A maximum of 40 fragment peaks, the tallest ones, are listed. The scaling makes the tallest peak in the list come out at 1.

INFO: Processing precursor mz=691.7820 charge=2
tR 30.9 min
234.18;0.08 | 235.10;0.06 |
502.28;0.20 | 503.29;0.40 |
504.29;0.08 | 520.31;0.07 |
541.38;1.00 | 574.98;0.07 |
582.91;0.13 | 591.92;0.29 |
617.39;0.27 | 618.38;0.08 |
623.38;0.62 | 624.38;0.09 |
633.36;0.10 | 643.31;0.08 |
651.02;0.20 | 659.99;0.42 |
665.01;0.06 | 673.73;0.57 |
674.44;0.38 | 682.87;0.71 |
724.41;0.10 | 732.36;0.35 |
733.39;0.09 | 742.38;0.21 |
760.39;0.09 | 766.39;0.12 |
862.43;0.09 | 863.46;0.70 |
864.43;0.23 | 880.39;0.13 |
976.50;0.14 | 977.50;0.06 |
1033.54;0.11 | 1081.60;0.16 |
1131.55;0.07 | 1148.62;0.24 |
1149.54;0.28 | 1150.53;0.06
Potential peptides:
#1 M[Oxidation]SN[Deamidated]GIMDNPGDSK 0.98
Backbone bonds with an ion: 8 of 12
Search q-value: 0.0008
Protein's organism: Butyrivibrio fibrisolvens
Neutral mass: 1381.549 Da
Residues the ladder does not order: M1-S2, P9-D11, S12-K13
Ions assigned: 234.18: y2 | 503.29: y5 | 617.39: y6 | 732.36: y7 | 863.46: y8 | 976.50: y9 | 1033.54: y10 | 1148.62: y11 | 574.98: y11 2+ | 235.10: b2 | 520.31: b5 | 766.39: b7 | 880.39: b8 | 1149.54: b11 | 502.28: b5-H2O | 633.36: b6-H2O | 862.43: b8-H2O | 682.87: parent-H2O 2+ | 504.29: y5 isotope | 733.39: y7 isotope | 864.43: y8 isotope | 1150.53: b11 isotope

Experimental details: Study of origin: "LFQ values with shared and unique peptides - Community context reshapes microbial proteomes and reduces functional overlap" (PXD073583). Sample conditions: medium: YCFA medium. Enzymatic digestion was performed using trypsin. Fragmentation method: CID. MS2 resolution: low (0.5 m/z tolerance).